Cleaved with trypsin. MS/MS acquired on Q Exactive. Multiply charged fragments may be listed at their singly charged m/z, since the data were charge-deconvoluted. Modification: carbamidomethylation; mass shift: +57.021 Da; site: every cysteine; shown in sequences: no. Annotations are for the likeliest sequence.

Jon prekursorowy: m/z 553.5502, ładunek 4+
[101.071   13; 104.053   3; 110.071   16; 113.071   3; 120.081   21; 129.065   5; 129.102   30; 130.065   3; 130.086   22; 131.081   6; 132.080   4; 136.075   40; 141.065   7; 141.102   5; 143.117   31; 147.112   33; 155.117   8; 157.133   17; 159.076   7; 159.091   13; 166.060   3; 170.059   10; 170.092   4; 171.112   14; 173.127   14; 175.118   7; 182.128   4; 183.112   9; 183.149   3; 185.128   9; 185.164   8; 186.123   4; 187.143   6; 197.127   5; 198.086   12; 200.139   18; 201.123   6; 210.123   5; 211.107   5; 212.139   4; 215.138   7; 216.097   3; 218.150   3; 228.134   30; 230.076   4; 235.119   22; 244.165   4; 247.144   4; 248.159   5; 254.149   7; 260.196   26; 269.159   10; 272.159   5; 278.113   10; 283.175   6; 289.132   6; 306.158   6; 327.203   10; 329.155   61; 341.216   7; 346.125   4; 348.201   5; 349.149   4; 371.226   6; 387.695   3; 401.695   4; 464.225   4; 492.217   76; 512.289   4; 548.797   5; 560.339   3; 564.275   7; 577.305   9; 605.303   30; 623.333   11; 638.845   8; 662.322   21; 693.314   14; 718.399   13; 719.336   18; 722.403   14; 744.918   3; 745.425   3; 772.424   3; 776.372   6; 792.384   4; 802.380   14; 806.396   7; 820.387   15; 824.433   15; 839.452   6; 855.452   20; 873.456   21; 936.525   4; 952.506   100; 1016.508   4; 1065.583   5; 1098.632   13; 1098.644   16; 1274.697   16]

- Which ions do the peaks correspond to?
  147.112 y1 +K, 260.196 y2 +I, 718.399 y6, 855.452 y7 +H, 952.506 y8 +P, 1065.583 y9 +I, 329.155 b3 +RGD, 492.217 b4 +Y, 605.303 b5 +L, 662.322 b6 +G, 719.336 b7 +G, 820.387 b8 +T, 129.102 y1-H2O, 130.086 y1-NH3, 371.226 y3-H2O, 1274.697 y11-H2O, 802.380 b8-H2O, 401.695 b8-H2O 2+, 464.225 a4, 577.305 a5, 131.081 int. GT-CO, 141.065 int. GT-H2O, 143.117 int. LG-CO, 159.076 int. GT, 171.112 int. LG, 173.127 int. TV-CO, 183.112 int. TV-H2O, 187.143 int. IT-CO, 197.127 int. IT-H2O, 198.086 int. GGT-H2O, 200.139 int. VQ-CO, 201.123 int. TV, 215.138 int. IT, 216.097 int. GGT, 228.134 int. VQ, 235.119 int. PH, 327.203 int. VQV, 341.216 int. QVI, 346.125 int. TDE, 348.201 int. IPH, 564.275 int. PHITD, 693.314 int. PHITDE, 101.071 imm(Q), 110.071 imm(H), 136.075 imm(Y)

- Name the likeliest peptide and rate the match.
  #1 RGDYLGGTVQVIPHITDEIK (confidence 99%)

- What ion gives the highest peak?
  Identity of m/z 952.506: y8 - the last 8 residues (PHITDEIK), charge 1+.

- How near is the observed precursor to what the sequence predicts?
  The error is +1.0 ppm, given a calculated m/z of 553.5497.

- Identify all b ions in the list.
  b3, b4, b5, b6, b7 and b8.

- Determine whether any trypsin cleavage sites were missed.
  It contains 1, located after R1.